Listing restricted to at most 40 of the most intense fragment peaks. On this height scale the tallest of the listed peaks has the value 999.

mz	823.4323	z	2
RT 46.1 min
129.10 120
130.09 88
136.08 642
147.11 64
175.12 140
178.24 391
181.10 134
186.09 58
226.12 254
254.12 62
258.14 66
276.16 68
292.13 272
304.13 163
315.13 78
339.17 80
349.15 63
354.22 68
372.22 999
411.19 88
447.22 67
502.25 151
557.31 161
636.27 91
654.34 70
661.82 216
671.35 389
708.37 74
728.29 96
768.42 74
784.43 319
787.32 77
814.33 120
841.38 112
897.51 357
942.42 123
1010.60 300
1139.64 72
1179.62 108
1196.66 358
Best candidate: GTYQGEILINGQPQK (confidence 99%)
Elemental formula: C72H116N20O24
Calculated monoisotopic mass: 1644.8471 Da
Error: +1.8 ppm
Bonds covered: 9 of 14
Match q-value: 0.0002
From protein: Xylose import ATP-binding protein XylG (xylG, Q2RGX2)
Precursor neutral mass: 1644.850 Da
Marked peaks:
129.10: y1-H2O
130.09: y1-NH3
136.08: Imm-Y
147.11: y1
186.09: int(QG)
226.12: int(QP)
258.14: y2-NH3
292.13: int(YQ)
304.13: b3-H2O
349.15: int(YQG)
354.22: y3-H2O
372.22: y3
557.31: y5
636.27: b6
671.35: y6
784.43: y7
897.51: y8
1010.60: y9
1139.64: y10
1196.66: y11

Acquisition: The origin of the sample is Moorella thermoacetica ATCC 39073. Sample details: strain: ATCC 39073. Proteins were subjected to digestion with trypsin. Recorded with HCD fragmentation (instrument: Orbitrap Fusion Lumos).